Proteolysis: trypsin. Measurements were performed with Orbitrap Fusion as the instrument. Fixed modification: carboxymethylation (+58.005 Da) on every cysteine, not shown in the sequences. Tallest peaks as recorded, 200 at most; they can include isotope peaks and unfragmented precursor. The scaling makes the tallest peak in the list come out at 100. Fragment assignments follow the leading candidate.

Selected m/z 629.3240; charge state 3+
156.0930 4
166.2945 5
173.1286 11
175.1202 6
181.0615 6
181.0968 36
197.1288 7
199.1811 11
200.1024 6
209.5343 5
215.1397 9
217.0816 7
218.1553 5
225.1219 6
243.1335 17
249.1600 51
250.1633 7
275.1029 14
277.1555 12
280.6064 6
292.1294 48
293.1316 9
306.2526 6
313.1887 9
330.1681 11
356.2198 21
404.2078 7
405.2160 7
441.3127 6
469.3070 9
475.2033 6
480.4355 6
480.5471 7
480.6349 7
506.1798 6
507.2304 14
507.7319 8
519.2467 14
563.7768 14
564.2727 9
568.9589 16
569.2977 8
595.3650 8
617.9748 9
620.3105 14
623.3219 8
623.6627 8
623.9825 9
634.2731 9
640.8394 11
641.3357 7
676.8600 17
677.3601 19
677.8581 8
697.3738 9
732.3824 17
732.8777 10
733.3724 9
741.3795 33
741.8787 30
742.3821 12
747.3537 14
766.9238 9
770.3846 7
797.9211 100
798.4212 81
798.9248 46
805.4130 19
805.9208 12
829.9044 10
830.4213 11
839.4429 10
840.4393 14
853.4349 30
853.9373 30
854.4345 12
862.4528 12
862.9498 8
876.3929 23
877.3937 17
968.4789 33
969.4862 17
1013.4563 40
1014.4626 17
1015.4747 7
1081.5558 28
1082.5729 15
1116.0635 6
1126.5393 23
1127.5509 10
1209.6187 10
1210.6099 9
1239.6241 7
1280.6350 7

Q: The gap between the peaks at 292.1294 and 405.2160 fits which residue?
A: Subtraction gives 113.0866, which matches the residue mass of leucine or isoleucine (L/I) (113.0841).

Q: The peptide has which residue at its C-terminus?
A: Lysine, i.e. K.

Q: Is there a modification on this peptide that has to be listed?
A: Modifications to report: none.

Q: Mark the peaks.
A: y3 +QEK at 404.21, y4 +D at 519.25, y5 +D at 634.27, y6 +L at 747.35, y7 +E at 876.39, y8 +H at 1013.46, y8++ at 507.23, y9 +L at 1126.54, y9++ at 563.78, y10 +L at 1239.62, y10++ at 620.31, y11++ +L at 676.86, y12++ +E at 741.38, y13++ +I at 797.92, b2 +YQ at 292.13, b3 +I at 405.22, y12-H2O++ at 732.38, y14-NH3++ at 853.43, b2-NH3 at 275.10, p-H2O+++ at 623.32, int IE-CO at 215.14, int IE-H2O at 225.12, int IE at 243.13, int IEL at 356.22, b2 13C at 293.13, y8++ 13C at 507.73, y11++ 13C at 677.36, y11++ 13C2 at 677.86, y12-H2O++ 13C at 732.88, y12++ 13C at 741.88, y12++ 13C2 at 742.38, y13++ 13C at 798.42, y13++ 13C2 at 798.92, y14-NH3++ 13C at 853.94, y14-NH3++ 13C2 at 854.43, y7 13C at 877.39, y8 13C at 1014.46, y8 13C2 at 1015.47, y9 13C at 1127.55

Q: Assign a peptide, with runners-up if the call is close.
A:
1) YQIELLLHELDDQEK [99%]
Probably mixed in: YLSELAQLEEDVHLAR, 3+, precursor 629.33. Ions: y1 at 175.12, b2 at 277.16, y5 at 595.37, b7 at 805.41, y7 at 839.44, y8 at 968.48, y10 at 1209.62